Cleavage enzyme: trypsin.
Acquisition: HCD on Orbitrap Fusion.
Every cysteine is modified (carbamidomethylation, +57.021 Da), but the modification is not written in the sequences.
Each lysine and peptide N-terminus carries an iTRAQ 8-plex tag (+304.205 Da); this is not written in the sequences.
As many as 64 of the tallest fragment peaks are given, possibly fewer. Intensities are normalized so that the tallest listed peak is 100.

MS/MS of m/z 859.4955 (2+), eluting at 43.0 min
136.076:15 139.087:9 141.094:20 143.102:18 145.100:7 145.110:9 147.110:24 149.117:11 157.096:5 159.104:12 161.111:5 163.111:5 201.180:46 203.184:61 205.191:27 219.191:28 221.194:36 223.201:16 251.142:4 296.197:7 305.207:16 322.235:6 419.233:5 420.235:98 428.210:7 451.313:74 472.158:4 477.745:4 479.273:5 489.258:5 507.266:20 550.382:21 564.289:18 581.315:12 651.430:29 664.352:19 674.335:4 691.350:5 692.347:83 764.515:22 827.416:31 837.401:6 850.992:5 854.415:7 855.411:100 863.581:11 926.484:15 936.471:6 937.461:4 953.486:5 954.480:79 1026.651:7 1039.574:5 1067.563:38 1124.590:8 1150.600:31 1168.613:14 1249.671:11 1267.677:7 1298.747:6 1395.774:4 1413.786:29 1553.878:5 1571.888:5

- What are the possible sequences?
  DSGQYVLTVK
Estimated probability: 0.99

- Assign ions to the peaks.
  - b5, 855.411
- b1, 420.235
- b4, 692.347
- b6, 954.480
- y1, 451.313
- b7, 1067.563
- b8-18, 1150.600
- a5, 827.416
- y3, 651.430
- y4, 764.515
- y2, 550.382
- b2, 507.266
- a4, 664.352
- b3, 564.289
- a6, 926.484
- imm(Y), 136.076
- b8, 1168.613
- b9-18, 1249.671
- y5, 863.581
- y6, 1026.651
- b9, 1267.677
- y9, 1298.747
- b5-18, 837.401
- b6-18, 936.471
- a2, 479.273
- precursor-17^2, 850.992
- b2-18, 489.258
- b6-17, 937.461
- b4-18, 674.335

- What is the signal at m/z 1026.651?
  mz=1026.651; ion=y6; description=the last 6 residues (YVLTVK), charge 1+

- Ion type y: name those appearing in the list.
  y1, y2, y3, y4, y5, y6 and y9.

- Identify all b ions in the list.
  b1, b2, b3, b4, b5, b6, b7, b8 and b9.

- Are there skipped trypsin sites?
  No, none.